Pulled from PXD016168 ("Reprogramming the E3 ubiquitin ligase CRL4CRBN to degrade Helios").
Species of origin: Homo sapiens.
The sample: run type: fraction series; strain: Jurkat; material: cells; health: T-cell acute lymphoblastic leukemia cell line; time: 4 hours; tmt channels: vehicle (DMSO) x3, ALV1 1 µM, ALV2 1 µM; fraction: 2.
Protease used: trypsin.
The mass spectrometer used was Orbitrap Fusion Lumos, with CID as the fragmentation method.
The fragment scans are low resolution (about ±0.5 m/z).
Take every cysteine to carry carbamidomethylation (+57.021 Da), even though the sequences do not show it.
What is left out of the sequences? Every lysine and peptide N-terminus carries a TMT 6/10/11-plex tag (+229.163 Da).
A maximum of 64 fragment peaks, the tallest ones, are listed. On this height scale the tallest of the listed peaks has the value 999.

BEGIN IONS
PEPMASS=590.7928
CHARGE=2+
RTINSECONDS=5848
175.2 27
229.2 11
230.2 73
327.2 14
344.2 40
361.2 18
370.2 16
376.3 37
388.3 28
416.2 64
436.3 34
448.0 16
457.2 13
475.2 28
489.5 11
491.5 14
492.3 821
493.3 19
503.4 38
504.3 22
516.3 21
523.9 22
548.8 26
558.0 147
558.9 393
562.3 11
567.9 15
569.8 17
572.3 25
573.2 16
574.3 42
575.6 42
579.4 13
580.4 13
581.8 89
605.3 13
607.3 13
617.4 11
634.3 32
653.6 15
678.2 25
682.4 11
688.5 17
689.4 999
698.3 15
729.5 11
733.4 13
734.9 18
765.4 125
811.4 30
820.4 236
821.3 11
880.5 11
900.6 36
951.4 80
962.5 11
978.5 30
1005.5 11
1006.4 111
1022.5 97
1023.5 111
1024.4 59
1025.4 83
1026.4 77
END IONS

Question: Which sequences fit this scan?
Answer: WSADMWR, very high

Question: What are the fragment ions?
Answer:
175.2 → y1 +R
492.3 → y3 +MW
678.2 → y5 +AD
765.4 → y6 +S
416.2 → b1 +W
503.4 → b2 +S
574.3 → b3 +A
689.4 → b4 +D
820.4 → b5 +M
1006.4 → b6 +W
344.2 → y2-NH3
388.3 → a1
978.5 → a6
581.8 → precursor-H2O²⁺
493.3 → y3 iso1
821.3 → b5 iso1

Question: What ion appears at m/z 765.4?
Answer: The ion observed at m/z 765.4 is y6. It represents the last 6 residues (SADMWR), charge 1+.